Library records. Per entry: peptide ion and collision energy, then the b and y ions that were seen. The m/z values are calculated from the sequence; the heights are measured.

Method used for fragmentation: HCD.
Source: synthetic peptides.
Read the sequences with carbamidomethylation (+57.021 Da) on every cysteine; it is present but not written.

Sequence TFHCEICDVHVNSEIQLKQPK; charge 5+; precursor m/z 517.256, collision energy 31
147.113/69 y1
244.166/85 y2
371.235/12 y6^2
372.224/18 y3
386.182/36 b3
427.777/35 y7^2
474.268/54 y12^3
500.319/52 y4
507.291/56 y13^3
545.634/12 y14^3
546.213/19 b4
592.835/42 y10^2
598.977/87 y15^3
613.403/74 y5
642.370/50 y11^2
675.255/100 b5
710.899/46 y12^2
741.462/70 y6
854.546/14 y7
1070.620/11 y9

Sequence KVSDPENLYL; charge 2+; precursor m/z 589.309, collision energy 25
132.102/23 y1
228.171/1 b2
295.165/48 y2
315.203/2 b3
328.666/1 b6^2
385.688/12 b7^2
430.230/15 b4
442.230/29 b8^2
523.761/21 b9^2
656.325/7 b6
748.388/3 y6
770.368/34 b7
883.452/100 b8
1046.515/24 b9

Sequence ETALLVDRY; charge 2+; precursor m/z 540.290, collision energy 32
182.081/3 y1
231.098/7 b2
302.135/14 b3
333.184/1 y5^2
338.182/16 y2
389.727/1 y6^2
415.219/5 b4
453.209/23 y3
528.303/1 b5
552.278/79 y4
665.362/100 y5
742.398/1 b7
778.446/34 y6
849.483/39 y7
898.499/1 b8
950.531/3 y8

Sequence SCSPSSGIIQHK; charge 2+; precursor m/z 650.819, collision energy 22
147.113/22 y1
248.070/63 b2
284.172/18 y2
335.102/48 b3
412.230/13 y3
483.772/54 y9^2
525.314/13 y4
527.288/93 y10^2
607.303/8 y11^2
695.420/10 y6
966.537/100 y9
1053.569/61 y10
1154.526/9 b11

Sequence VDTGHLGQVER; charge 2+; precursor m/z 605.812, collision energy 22
175.119/4 y1
419.730/10 y7^2
448.241/10 y8^2
498.765/100 y9^2
510.231/14 b5
556.278/16 y10^2
588.310/36 y5
623.315/20 b6
701.394/24 y6
838.453/3 y7
895.474/3 y8
1036.506/4 b10

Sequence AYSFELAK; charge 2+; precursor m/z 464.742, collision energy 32
147.113/16 y1
218.150/31 y2
235.108/46 b2
304.176/1 y5^2
322.140/4 b3
331.234/30 y3
429.224/1 y7^2
460.277/20 y4
598.251/1 b5
607.345/21 y5
694.377/100 y6
711.335/1 b6
857.440/9 y7

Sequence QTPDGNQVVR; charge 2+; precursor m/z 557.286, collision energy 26
175.119/6 y1
230.114/23 b2
274.187/5 y2
373.256/3 y3
442.733/100 y8^2
493.257/5 y9^2
501.314/4 y4
615.357/2 y5
672.379/10 y6
787.406/6 y7
884.458/88 y8
985.506/1 y9

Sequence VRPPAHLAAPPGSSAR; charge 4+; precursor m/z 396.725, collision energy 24
167.098/1 y3^2
175.119/2 y1
210.614/1 y4^2
246.156/2 y2
256.177/1 b2
287.651/1 y6^2
329.693/6 b6^2
333.188/6 y3
336.177/2 y7^2
337.535/1 b10^3
386.235/7 b7^2
420.220/11 y4
421.753/25 b8^2
457.272/100 b9^2
477.242/27 y5
505.798/4 b10^2
521.319/1 b5
574.294/14 y6
582.835/3 b12^2
626.352/1 b13^2
658.378/2 b6
913.537/3 b9

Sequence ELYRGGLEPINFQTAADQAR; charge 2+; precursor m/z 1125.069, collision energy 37
175.119/37 y1
243.134/11 b2
246.156/6 y2
374.215/100 y3
406.197/2 b3
489.242/6 y4
560.279/7 y5
562.298/15 b4
619.320/4 b5
631.316/11 y6
666.339/2 y12^2
676.341/4 b6
695.362/2 b12^2
732.363/10 y7
789.425/9 b7
860.422/9 y8
918.468/52 b8
922.474/4 y17^2
1004.006/3 y18^2
1007.490/9 y9
1060.548/10 y19^2
1121.533/11 y10
1128.605/9 b10
1234.617/2 y11
1242.648/10 b11
1331.670/55 y12
1389.716/3 b12
1460.713/7 y13
1517.775/3 b13
1573.797/3 y14
1618.822/3 b14
1630.818/4 y15
1687.840/11 y16
1689.859/4 b15
1760.897/3 b16
1875.924/18 b17

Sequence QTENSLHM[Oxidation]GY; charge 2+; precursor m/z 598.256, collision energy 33
182.081/33 y1
230.114/21 b2
239.103/21 y2
359.156/4 b3
386.138/53 y3
507.719/7 b9^2
523.197/100 y4
636.281/27 y5
723.313/47 y6
837.356/38 y7
966.399/25 y8
1067.446/12 y9

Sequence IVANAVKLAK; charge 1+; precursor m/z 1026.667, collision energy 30
213.160/11 b2
218.150/4 y2
284.197/9 b3
331.234/10 y3
398.240/22 b4
459.329/62 y4
469.277/96 b5
558.397/20 y5
568.345/40 b6
629.434/10 y6
696.440/25 b7
743.477/11 y7
809.524/100 b8
814.515/16 y8
880.561/54 b9

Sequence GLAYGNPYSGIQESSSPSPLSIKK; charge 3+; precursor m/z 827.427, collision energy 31
147.113/11 y1
171.113/60 b2
242.150/52 b3
275.208/12 y2
388.292/2 y3
435.276/4 y8^2
475.324/10 y4
576.278/3 b6
685.461/13 y6
694.375/6 y13^2
772.493/4 y7
779.428/6 y15^2
822.944/17 y16^2
836.394/3 b8
869.545/27 y8
904.475/8 y17^2
923.426/3 b9
953.002/100 y18^2
956.578/14 y9
980.447/4 b10
1010.023/12 y19^2
1038.534/38 y20^2
1043.609/8 y10
1120.066/17 y21^2
1130.642/15 y11
1155.584/14 y22^2
1259.684/13 y12
1387.743/14 y13
1557.848/7 y15
1644.880/5 y16